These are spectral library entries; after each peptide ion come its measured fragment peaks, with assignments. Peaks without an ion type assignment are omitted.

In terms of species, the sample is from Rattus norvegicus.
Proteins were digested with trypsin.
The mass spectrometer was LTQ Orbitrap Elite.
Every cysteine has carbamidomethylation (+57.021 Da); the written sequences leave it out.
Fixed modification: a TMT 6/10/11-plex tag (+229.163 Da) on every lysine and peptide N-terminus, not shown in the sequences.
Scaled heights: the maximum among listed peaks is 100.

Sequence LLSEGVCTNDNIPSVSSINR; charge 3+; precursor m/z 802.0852
102.0557 ... 3 <E immonium>
133.0440 ... 13 <C(cam) immonium>
157.0971 ... 5 <int GV>
167.0815 ... 5 <int PS-H2O>
175.1189 ... 10 <y1>
185.0920 ... 7 <int PS>
216.0976 ... 4 <int TN>
230.0769 ... 7 <int ND>
230.1700 ... 13 <cleaved tag>
262.0855 ... 3 <int CT>
266.1497 ... 4 <int PSV-H2O>
272.1356 ... 5 <y2-NH3>
284.1604 ... 2 <int PSV>
289.1619 ... 4 <y2>
315.2600 ... 3 <a1>
331.1246 ... 5 <int TND>
343.2543 ... 9 <b1>
344.1194 ... 3 <int NDN>
371.1917 ... 2 <int PSVS>
430.2347 ... 6 <y8++>
440.2141 ... 3 <int DNIP>
456.3383 ... 12 <b2>
489.2782 ... 4 <y4>
491.1558 ... 6 <int CTND>
543.3699 ... 7 <b3>
576.3101 ... 16 <y5>
672.4136 ... 13 <b4>
675.3782 ... 7 <y6>
729.4346 ... 39 <b5>
762.4108 ... 13 <y7>
810.4902 ... 2 <b6-H2O>
828.5031 ... 40 <b6>
841.4548 ... 6 <y8-H2O>
842.4402 ... 6 <y8-NH3>
859.4633 ... 100 <y8>
960.5406 ... 4 <a7>
972.5472 ... 4 <y9>
988.5336 ... 13 <b7>
1086.5885 ... 4 <y10>
1089.5801 ... 3 <b8>
1201.6163 ... 3 <y11>
1318.6494 ... 5 <b10>
1432.6959 ... 7 <b11>
Match probability: 99%

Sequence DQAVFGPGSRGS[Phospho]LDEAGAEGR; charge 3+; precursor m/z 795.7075
101.0708 ... 6 <Q immonium>
102.0548 ... 11 <E immonium>
112.0868 ... 6 <R-NH3 immonium>
120.0807 ... 10 <F immonium>
155.0815 ... 7 <int GP>
158.0926 ... 6 <y1-NH3>
175.1190 ... 22 <y1>
215.1137 ... 5 <y2-NH3>
224.1029 ... 5 <int PGS-H2O>
230.1702 ... 47 <cleaved tag>
232.1405 ... 23 <y2>
242.1136 ... 6 <int PGS>
345.1973 ... 14 <b1>
473.2560 ... 8 <b2>
489.2427 ... 5 <y5>
544.2934 ... 14 <b3>
560.2800 ... 11 <y6>
622.8328 ... 6 <b10++>
626.3372 ... 7 <b4-NH3>
643.3619 ... 18 <b4>
685.8560 ... 10 <b12-H3PO4++>
689.3221 ... 19 <y7>
763.0478 ... 100 <prec-H3PO4+++>
790.4330 ... 10 <b5>
799.9099 ... 11 <b14-H3PO4++>
804.3497 ... 5 <y8>
847.4535 ... 9 <b6>
917.4355 ... 5 <y9>
971.9741 ... 6 <y20-H3PO4++>
Match probability: 85%
Next best: DQAVFGPGS[Phospho]RGSLDEAGAEGR 10%

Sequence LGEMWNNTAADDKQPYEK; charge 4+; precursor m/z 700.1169
159.0917 ... 60 <W immonium>
230.1700 ... 100 <cleaved tag>
343.2549 ... 11 <b1>
376.2757 ... 29 <y1>
505.3172 ... 21 <y2>
529.3183 ... 46 <b3>
625.8792 ... 24 <y6++>
632.3636 ... 15 <a4>
660.3586 ... 77 <b4>
683.3913 ... 12 <y7++>
740.9058 ... 11 <y8++>
765.4349 ... 43 <y4>
776.4250 ... 30 <y9++>
811.9422 ... 25 <y10++>
846.4358 ... 17 <b5>
862.4637 ... 13 <y11++>
960.4792 ... 16 <b6>
Match probability: 99%